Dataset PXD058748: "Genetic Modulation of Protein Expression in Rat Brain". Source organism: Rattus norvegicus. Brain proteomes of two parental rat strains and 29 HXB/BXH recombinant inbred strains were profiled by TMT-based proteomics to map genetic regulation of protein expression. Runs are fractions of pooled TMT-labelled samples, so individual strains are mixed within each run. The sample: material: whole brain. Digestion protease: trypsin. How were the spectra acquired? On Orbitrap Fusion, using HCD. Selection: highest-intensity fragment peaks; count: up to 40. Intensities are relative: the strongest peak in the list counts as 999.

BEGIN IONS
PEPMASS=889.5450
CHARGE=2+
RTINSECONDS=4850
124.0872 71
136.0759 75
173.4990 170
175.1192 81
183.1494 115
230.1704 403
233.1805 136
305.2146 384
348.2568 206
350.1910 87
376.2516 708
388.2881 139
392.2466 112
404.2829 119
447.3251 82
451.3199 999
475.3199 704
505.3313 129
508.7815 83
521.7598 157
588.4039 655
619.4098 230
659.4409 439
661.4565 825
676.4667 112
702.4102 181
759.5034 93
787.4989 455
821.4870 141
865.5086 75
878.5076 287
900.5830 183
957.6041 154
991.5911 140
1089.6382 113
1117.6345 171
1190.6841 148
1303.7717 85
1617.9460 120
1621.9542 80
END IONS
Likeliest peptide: [+304.2071]-AVLAQLGC[+57.0215]PIK[+304.2071] - very strong, 99%
Mods: a TMTpro tag on the N-terminus, carbamidomethylation on C8 and a TMTpro tag on K11
Monoisotopic mass: 1777.0781 Da
Precursor mass error: -1.5 ppm
Backbone bonds with an ion: 9 of 10
Protein match: NLR family member X1 (Nlrx1, Q5FVQ8)
Location: 635-645
Neutral mass: 1777.075 Da
Annotation:
- 305.2146: cleaved tag
- 348.2568: a1
- 376.2516: b1
- 447.3251: a2
- 451.3199: y1
- 475.3199: b2
- 588.4039: b3
- 659.4409: b4
- 661.4565: y3
- 759.5034: a5
- 787.4989: b5
- 821.4870: y4
- 878.5076: y5
- 900.5830: b6
- 957.6041: b7
- 991.5911: y6
- 1089.6382: a8
- 1117.6345: b8
- 1190.6841: y8
- 1303.7717: y9